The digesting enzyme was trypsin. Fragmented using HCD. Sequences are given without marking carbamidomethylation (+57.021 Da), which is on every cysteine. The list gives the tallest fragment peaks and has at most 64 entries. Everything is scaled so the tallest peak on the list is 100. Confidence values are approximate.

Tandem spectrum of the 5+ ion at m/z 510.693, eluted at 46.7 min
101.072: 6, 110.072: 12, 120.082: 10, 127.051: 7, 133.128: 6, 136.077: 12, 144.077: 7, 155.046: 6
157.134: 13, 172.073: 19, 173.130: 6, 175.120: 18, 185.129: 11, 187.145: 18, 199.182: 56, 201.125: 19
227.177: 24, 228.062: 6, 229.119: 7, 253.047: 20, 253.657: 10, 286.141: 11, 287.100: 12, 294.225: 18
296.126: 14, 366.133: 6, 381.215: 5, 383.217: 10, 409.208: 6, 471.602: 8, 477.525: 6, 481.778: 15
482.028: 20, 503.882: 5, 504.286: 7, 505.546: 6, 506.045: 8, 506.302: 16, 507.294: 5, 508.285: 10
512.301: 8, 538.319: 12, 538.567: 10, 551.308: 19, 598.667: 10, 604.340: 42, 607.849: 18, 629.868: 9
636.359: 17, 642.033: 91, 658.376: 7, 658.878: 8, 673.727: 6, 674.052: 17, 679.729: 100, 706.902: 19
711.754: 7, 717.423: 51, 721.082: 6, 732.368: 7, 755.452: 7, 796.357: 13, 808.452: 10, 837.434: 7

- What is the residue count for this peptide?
  Residues: 22.

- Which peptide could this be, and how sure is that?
  1. NGDILLLNRQPTLHRPSIQAHR 0.99

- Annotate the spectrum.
  101.072 is immonium Q | 110.072 is immonium H | 144.077 is a2 | 155.046 is b2-17 | 172.073 is b2 | 173.130 is internal SI-28 | 175.120 is y1 | 199.182 is internal IL-28 | 201.125 is internal SI | 227.177 is internal IL | 229.119 is internal DI | 286.141 is internal GDI | 287.100 is b3 | 383.217 is y3 | 471.602 is y12^3 | 512.301 is internal LNRQ | 551.308 is y9^2 | 604.340 is y15^3 | 607.849 is y10^2 | 642.033 is y16^3 | 658.376 is y11^2 | 658.878 is y11^2 iso1 | 679.729 is y17^3 | 706.902 is y12^2 | 717.423 is y18^3 | 808.452 is y7

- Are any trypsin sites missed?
  Missed cleavages: 1; C-terminal to R9.

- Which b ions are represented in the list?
  b2 and b3.

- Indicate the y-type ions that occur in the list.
  y1, y3, y7, y9, y10, y11, y12, y15, y16, y17 and y18.